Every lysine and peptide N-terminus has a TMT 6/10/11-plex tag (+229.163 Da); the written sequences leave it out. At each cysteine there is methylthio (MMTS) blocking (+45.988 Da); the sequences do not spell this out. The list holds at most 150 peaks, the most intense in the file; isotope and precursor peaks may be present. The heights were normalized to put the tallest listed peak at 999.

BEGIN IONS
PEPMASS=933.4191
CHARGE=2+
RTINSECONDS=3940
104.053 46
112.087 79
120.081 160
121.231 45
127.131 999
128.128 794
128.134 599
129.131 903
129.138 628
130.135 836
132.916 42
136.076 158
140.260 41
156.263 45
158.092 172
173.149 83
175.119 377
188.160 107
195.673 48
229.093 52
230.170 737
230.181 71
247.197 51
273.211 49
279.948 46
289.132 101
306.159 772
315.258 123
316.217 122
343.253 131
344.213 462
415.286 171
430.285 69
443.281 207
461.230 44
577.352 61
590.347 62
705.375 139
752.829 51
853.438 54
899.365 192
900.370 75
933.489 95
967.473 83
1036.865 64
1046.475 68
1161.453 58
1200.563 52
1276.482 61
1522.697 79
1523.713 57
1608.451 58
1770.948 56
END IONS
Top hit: NVFDFDSYNNDMR - near certain, 99%
PTMs: only the fixed ones; Calculated mass: 1864.8253 Da; Precursor error: -0.9 ppm; Explained intensity: 84%; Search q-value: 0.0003; Protein match: von Willebrand factor A domain-containing protein 8 (VWA8, G1T8E0); Protein positions: 905-917; Organism: Oryctolagus cuniculus; Neutral mass: 1864.824 Da
Annotated peaks:
m/z 104.053: imm. M
m/z 112.087: imm. R-NH3
m/z 120.081: imm. F
m/z 127.131: tag reporter
m/z 128.128: tag reporter
m/z 128.134: tag reporter
m/z 129.131: tag reporter
m/z 129.138: tag reporter
m/z 130.135: tag reporter
m/z 136.076: imm. Y
m/z 158.092: y1-NH3
m/z 175.119: y1
m/z 229.093: int(NN)
m/z 230.170: whole tag
m/z 289.132: y2-NH3
m/z 306.159: y2
m/z 316.217: a1
m/z 344.213: b1
m/z 415.286: a2
m/z 443.281: b2
m/z 590.347: b3
m/z 705.375: b4
m/z 899.365: y7
m/z 900.370: y7 13C
m/z 967.473: b6
m/z 1161.453: y9
m/z 1276.482: y10

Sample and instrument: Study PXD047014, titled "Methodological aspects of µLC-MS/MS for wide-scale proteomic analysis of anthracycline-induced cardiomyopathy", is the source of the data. The sample originates from Oryctolagus cuniculus. The peptides result from digestion with trypsin. Instrument: Q Exactive; fragmentation: HCD.